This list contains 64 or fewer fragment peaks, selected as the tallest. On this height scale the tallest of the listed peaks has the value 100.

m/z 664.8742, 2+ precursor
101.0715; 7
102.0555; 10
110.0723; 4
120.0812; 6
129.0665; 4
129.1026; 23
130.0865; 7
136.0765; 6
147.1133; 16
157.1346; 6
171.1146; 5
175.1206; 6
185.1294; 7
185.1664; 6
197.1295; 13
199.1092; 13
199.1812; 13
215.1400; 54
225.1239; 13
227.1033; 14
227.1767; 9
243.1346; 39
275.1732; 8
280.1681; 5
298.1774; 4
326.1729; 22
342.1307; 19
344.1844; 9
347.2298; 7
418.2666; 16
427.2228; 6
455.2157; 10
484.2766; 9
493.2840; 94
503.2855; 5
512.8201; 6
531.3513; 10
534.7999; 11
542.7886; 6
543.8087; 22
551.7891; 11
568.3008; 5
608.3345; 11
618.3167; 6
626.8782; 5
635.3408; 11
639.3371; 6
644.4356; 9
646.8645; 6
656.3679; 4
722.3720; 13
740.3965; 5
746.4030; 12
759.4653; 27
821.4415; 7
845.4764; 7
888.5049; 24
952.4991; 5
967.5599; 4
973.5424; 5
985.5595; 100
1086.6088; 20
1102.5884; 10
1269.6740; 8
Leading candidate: LLEQVKDLDGAK, 99%
Source protein: Alanine--tRNA ligase (alaS, A0A1M6ID53)
Location: 761-772
Observed mass: 1327.734 Da
Order not fixed by the main ion series: L8-D9, G10-A11
Identified fragments: {"147.1133": "y1", "275.1732": "y3", "503.2855": "y5", "618.3167": "y6", "746.4030": "y7", "845.4764": "y8", "973.5424": "y9", "1102.5884": "y10", "551.7891": "y10^2", "608.3345": "y11^2", "227.1767": "b2", "484.2766": "b4", "129.1026": "y1-H2O", "130.0865": "y1-NH3", "542.7886": "y10-H2O^2", "199.1812": "a2", "656.3679": "p-NH3^2", "101.0715": "Imm-Q", "102.0555": "Imm-E"}

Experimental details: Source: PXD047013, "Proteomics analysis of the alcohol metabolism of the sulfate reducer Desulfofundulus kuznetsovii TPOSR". Source organism: Desulfofundulus sp. TPOSR. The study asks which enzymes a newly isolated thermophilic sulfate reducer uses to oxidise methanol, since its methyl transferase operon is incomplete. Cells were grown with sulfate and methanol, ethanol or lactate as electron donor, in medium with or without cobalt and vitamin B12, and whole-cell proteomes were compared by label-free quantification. The enzyme used for digestion was trypsin. The measurements used Orbitrap Exploris 480 as the mass spectrometer and HCD for fragmentation.